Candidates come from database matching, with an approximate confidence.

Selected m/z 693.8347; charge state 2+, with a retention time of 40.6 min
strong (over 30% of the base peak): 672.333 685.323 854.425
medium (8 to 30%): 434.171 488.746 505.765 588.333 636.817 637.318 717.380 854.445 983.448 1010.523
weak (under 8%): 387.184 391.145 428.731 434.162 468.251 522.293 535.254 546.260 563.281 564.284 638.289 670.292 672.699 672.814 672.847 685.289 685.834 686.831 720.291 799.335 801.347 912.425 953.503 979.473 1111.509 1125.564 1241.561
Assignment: (carb)-AFDGVHELAQEK
Confidence: 0.85
Share of listed intensity explained: 44%
Cleavages seen: 10 of 11
Source protein: Glutamate dehydrogenase (NEF87_004432, A0ABY6HZ48)
Taxon: Candidatus Lokiarchaeum
Neutral mass: 1385.655 Da
Ion assignments:
387.184 → y3-NH3+
434.171 → b4+
468.251 → y8-H2O++
505.765 → y9++
563.281 → y10++
588.333 → y5+
636.817 → y11++
670.292 → b6+
685.323 → p-NH3++
717.380 → y6+
799.335 → b7+
854.445 → y7+
912.425 → b8+
953.503 → y8+
983.448 → b9+
1010.523 → y9+
1111.509 → b10+
1125.564 → y10+

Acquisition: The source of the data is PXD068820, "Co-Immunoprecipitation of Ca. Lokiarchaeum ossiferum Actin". Sample source (organism): Candidatus Lokiarchaeum ossiferum. Recorded for this sample: material: formaldehyde-crosslinked cell lysate; treatment: anti-Lokiactin antibody pull-down; extract: immunoprecipitation, on-bead digest. Enzyme: trypsin. Mass spectrometer used: timsTOF HT.